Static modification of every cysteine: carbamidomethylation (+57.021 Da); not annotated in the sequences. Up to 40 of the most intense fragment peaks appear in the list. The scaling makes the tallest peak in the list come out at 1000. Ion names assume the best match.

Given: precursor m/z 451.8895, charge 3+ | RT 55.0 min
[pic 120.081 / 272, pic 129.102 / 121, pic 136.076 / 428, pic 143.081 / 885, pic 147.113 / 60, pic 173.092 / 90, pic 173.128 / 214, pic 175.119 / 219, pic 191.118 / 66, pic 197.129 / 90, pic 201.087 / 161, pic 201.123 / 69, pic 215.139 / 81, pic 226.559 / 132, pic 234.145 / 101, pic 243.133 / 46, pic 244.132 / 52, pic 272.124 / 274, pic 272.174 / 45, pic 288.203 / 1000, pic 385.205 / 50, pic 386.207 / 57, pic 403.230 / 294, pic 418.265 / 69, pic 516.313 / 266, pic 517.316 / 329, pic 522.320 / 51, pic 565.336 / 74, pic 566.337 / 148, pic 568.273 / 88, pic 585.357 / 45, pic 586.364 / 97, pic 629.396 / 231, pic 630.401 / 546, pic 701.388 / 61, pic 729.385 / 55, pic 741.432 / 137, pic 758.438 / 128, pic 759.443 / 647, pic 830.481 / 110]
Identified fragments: 288.203 y2, 120.081 F immonium, 175.119 y1, 568.273 y9++, 191.118 a2
Ranking:
1. AFNDEFRDALR, tentative
Neutral mass: 1352.647 Da

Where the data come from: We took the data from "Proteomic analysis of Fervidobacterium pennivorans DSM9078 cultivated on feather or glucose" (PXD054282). The sample was sourced from Fervidobacterium pennivorans DSM 9078. Conditions of this sample: strain: DSM 9078; genome: CP003260. The proteins underwent trypsin digestion. Measurements were performed with Orbitrap Exploris 480 as the instrument.